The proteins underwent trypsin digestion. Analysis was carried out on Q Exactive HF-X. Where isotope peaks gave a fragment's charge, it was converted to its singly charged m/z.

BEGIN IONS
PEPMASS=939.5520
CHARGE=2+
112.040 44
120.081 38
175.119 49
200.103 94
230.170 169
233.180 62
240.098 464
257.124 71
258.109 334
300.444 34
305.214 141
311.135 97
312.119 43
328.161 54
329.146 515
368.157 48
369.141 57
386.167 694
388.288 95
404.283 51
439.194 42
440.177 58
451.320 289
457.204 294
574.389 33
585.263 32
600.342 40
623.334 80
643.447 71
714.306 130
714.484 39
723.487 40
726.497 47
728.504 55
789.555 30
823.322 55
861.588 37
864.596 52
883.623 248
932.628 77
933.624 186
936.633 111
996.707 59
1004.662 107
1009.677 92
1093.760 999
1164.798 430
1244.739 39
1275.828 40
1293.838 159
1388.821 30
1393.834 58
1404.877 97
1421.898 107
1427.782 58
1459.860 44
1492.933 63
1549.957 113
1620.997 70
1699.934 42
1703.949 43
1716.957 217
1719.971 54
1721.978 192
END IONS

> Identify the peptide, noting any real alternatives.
{"(+42.01)-SQAGAQEAPIK(+304.21)K(+304.21)": 0.99}

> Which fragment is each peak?
y1 = 451.320, y2 = 883.623, y3 = 996.707, y4 = 1093.760, y5 = 1164.798, y6 = 1293.838, y7 = 1421.898, y8 = 1492.933, y9 = 1549.957, y10 = 1620.997, b2 = 258.109, b3 = 329.146, b4 = 386.167, b5 = 457.204, b6 = 585.263, b7 = 714.306, b11 = 1427.782, y6-H2O = 1275.828, y7-NH3 = 1404.877, b2-H2O = 240.098, b3-H2O = 311.135, b3-NH3 = 312.119, b4-H2O = 368.157, b4-NH3 = 369.141, b5-H2O = 439.194, b5-NH3 = 440.177, int. QA = 200.103, int. QAG = 257.124, int. QAGA = 328.161, int. PIK(+304.21) = 643.447, int. APIK(+304.21) = 714.484, tag ion = 305.214

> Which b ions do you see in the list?
b2, b3, b4, b5, b6, b7 and b11.

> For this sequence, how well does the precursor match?
Compared with the calculated m/z (939.5507), the error amounts to +1.4 ppm.

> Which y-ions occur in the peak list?
y1, y2, y3, y4, y5, y6, y7, y8, y9 and y10.

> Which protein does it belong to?
Musculoskeletal embryonic nuclear protein 1 (MUSTN1, Q8IVN3), residues 2 to 13.